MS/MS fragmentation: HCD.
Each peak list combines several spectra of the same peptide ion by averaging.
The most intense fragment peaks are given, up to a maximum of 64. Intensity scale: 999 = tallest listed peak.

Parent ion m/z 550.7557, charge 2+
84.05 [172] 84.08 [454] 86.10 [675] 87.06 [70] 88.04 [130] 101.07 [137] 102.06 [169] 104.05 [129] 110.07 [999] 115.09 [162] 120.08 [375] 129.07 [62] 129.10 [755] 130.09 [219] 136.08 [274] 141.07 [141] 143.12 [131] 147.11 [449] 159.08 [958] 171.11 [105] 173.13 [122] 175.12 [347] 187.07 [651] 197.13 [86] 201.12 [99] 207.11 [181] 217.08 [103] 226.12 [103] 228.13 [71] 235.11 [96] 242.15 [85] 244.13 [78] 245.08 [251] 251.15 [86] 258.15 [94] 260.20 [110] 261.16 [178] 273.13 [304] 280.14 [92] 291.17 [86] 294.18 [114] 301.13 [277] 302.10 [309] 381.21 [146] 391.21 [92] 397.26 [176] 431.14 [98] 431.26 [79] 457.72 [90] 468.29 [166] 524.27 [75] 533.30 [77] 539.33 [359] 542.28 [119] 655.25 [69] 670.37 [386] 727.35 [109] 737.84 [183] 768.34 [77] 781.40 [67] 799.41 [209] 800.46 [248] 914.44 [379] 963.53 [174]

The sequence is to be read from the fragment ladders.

Taking the precursor at m/z 550.7557 with its charge of 2+, we get a neutral mass of 1099.497 Da.

y ions in order from the C-terminus, measured from water plus a proton (19.018):
y1 147.11: +128.09 = K
y2 260.20: +113.09 = L/I
y3 397.26: +137.06 = H
y4 468.29: +71.03 = A
y5 539.33: +71.04 = A
y6 670.37: +131.04 = M
y7 799.41: +129.04 = E
y8 914.44: +115.03 = D
End of the y ladder to MH+: 186.06 = a gap, perhaps W, or A + D, or E + G

Starting from a proton (1.007), the b series reads from the N-terminus:
b? 187.07: +186.06 = a gap, perhaps W, or A + D, or E + G
b? 302.10: +115.03 = D
b? 431.14: +129.04 = E

Combined: [186.06 Da]DEMAAHLK. These steps give only the mass of each gap. Mass does not tell L from I, so L stands for either.

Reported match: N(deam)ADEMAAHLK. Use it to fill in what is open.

Gap 186.06 -> N(deam)A (186.064)
Peptide mass: 1099.497 Da (calculated).

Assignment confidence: 0.99
Assignments:
- Imm-E-H2O, 84.05
- Imm-K-NH3, 84.08
- Imm-L/I, 86.10
- a1+, 88.04
- Imm-E, 102.06
- Imm-M, 104.05
- Imm-H, 110.07
- y1-H2O+, 129.10
- y1-NH3+, 130.09
- y1+, 147.11
- a2+, 159.08
- b2+, 187.07
- internal DE-CO, 217.08
- internal DE, 245.08
- internal HL, 251.15
- y2+, 260.20
- internal AAH, 280.14
- b3+, 302.10
- y7-H2O++, 391.21
- y3+, 397.26
- b4+, 431.14
- y8++, 457.72
- y4+, 468.29
- y5+, 539.33
- y6+, 670.37
- y7-H2O+, 781.40
- y7+, 799.41
- y8+, 914.44